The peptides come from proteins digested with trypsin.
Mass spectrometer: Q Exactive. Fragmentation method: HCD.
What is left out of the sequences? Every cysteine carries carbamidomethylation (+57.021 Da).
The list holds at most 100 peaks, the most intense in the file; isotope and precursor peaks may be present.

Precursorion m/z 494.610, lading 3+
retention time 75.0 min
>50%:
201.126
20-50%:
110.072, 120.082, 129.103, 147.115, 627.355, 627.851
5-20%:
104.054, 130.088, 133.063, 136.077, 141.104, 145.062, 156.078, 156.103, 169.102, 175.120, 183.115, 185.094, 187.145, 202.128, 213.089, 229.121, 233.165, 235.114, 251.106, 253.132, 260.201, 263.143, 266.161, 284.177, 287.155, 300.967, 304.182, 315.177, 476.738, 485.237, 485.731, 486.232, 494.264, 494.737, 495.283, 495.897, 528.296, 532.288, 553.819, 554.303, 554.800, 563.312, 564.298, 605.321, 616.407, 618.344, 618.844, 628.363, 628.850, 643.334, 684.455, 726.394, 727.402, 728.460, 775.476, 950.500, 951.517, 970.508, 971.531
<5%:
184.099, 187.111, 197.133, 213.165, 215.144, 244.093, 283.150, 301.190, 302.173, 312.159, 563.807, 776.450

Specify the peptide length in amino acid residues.
It contains 12 residues.

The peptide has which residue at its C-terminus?
Lysine [K].

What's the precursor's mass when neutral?
The expression (m/z − 1.00728) × 3 evaluates to 1480.808 Da.

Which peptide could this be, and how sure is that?
DLFRPPIDLMHK
P(correct): 99%

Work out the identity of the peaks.
147.115	y1
284.177	y2
528.296	y4
643.334	y5
950.500	y8
553.819	y9^2+
627.355	y10^2+
229.121	b2
532.288	b4
315.177	b5^2+
726.394	b6
129.103	y1-H2O
130.088	y1-NH3
266.161	y2-H2O
618.344	y10-H2O^2+
201.126	a2
304.182	internal-FR
104.054	imm M
110.072	imm H
120.082	imm F
202.128	a2 isotope
618.844	y10-H2O^2+ isotope
627.851	y10^2+ isotope
727.402	b6 isotope

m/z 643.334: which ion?
The peak at m/z 643.334 is y5: the last 5 residues (DLMHK), charge 1+.

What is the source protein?
UBX domain-containing protein 7 (UBXN7, O94888), residues 140 to 151.

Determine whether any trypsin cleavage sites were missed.
None were missed.